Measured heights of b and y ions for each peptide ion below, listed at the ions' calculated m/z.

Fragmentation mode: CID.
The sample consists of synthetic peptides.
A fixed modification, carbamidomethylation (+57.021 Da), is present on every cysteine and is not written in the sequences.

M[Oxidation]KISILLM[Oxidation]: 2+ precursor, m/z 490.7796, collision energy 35
[
(166.053 : 470) y1
(276.138 : 90) b2
(279.137 : 519) y2
(351.715 : 10) b6^2+
(389.222 : 90) b3
(392.221 : 380) y3
(408.257 : 160) b7^2+
(417.262 : 40) y7^2+
(476.254 : 110) b4
(505.305 : 80) y4
(589.338 : 370) b5
(592.337 : 70) y5
(702.422 : 589) b6
(705.422 : 110) y6
(815.506 : 999) b7
]

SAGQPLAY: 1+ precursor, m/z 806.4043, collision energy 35
[
(253.118 : 20) y2
(344.156 : 30) b4
(441.209 : 10) b5
(463.255 : 999) y4
(554.293 : 220) b6
(591.314 : 20) y5
(625.330 : 879) b7
(648.335 : 40) y6
]

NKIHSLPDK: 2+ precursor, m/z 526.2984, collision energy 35
[
(243.145 : 280) b2
(262.140 : 40) y2
(290.664 : 10) b5^2+
(348.687 : 20) y6^2+
(356.229 : 380) b3
(359.193 : 450) y3
(395.732 : 50) b7^2+
(405.229 : 30) y7^2+
(453.246 : 100) b8^2+
(469.277 : 200) y8^2+
(472.277 : 140) y4
(493.288 : 300) b4
(559.309 : 340) y5
(580.320 : 80) b5
(693.404 : 440) b6
(696.367 : 999) y6
(790.457 : 30) b7
(809.452 : 799) y7
(905.484 : 250) b8
]

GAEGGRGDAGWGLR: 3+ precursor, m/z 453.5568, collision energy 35
[
(129.066 : 10) b2
(258.108 : 70) b3
(266.156 : 40) y4^2+
(288.203 : 10) y2
(294.666 : 40) y5^2+
(315.130 : 10) b4
(330.185 : 20) y6^2+
(345.224 : 180) y3
(350.654 : 20) b8^2+
(372.151 : 10) b5
(386.173 : 60) b9^2+
(387.698 : 10) y7^2+
(414.683 : 50) b10^2+
(494.260 : 40) y9^2+
(507.723 : 70) b11^2+
(522.770 : 110) y10^2+
(531.304 : 60) y4
(551.281 : 440) y11^2+
(588.325 : 70) y5
(615.802 : 999) y12^2+
(659.362 : 10) y6
(700.301 : 10) b8
(771.338 : 20) b9
(828.359 : 10) b10
]

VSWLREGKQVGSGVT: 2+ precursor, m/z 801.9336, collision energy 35
[
(363.187 : 20) y4
(373.187 : 90) b3
(414.722 : 10) b7^2+
(420.209 : 80) y5
(478.769 : 30) b8^2+
(481.251 : 10) y10^2+
(486.271 : 50) b4
(519.277 : 170) y6
(542.799 : 180) b9^2+
(559.302 : 30) y11^2+
(592.333 : 160) b10^2+
(615.844 : 140) y12^2+
(620.844 : 90) b11^2+
(642.372 : 599) b5
(647.336 : 180) y7
(664.359 : 270) b12^2+
(692.870 : 260) b13^2+
(708.883 : 410) y13^2+
(742.404 : 729) b14^2+
(752.399 : 270) y14^2+
(771.415 : 639) b6
(775.431 : 140) y8
(828.436 : 370) b7
(832.452 : 150) y9
(956.531 : 999) b8
(961.495 : 130) y10
(1084.590 : 669) b9
(1117.596 : 240) y11
(1183.658 : 989) b10
(1230.680 : 90) y12
(1240.680 : 140) b11
(1327.712 : 20) b12
(1384.733 : 60) b13
(1416.759 : 30) y13
]